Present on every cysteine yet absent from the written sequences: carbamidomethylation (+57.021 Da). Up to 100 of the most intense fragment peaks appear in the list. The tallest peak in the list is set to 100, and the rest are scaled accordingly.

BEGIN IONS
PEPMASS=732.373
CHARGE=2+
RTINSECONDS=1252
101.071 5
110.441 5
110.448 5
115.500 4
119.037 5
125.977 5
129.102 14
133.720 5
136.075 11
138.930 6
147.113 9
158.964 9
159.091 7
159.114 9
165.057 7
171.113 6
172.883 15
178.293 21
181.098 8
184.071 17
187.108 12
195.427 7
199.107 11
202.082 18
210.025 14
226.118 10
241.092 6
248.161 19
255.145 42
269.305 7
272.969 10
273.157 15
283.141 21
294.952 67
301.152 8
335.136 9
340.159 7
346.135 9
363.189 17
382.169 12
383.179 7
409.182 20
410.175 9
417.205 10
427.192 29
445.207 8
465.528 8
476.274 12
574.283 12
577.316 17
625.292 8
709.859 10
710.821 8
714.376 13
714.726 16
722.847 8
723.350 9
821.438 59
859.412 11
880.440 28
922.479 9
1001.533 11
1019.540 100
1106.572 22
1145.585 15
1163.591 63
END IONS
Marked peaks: {"y1+ +K": 147.113, "y2+ +T": 248.161, "y3+ +D": 363.189, "y4+ +I": 476.274, "y5+ +T": 577.316, "y7+ +PF": 821.438, "y8+ +T": 922.479, "y9+ +P": 1019.540, "y10+ +S": 1106.572, "y11+ +G": 1163.591, "b3+ +GGS": 202.082, "b4+ +V": 301.152, "b6+ +GS": 445.207, "y1-H2O+": 129.102, "y9-H2O+": 1001.533, "y11-H2O+": 1145.585, "b3-H2O+": 184.071, "b4-H2O+": 283.141, "b5-H2O+": 340.159, "b6-H2O+": 427.192, "b8-H2O+": 625.292, "a4+": 273.157, "int(SV-CO)": 159.114, "int(PT-CO)": 171.113, "int(PT-H2O)": 181.098, "int(SV)": 187.108, "int(PT)": 199.107, "int(PFTID)": 574.283}
Hits:
1. GGSVGSPTPFTIDTK, probability 99%
PTMs: none | Explained intensity: 55% | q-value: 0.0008

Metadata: This one is from Xenopus laevis. The proteins had been digested by trypsin. Data were collected on Orbitrap Fusion Lumos.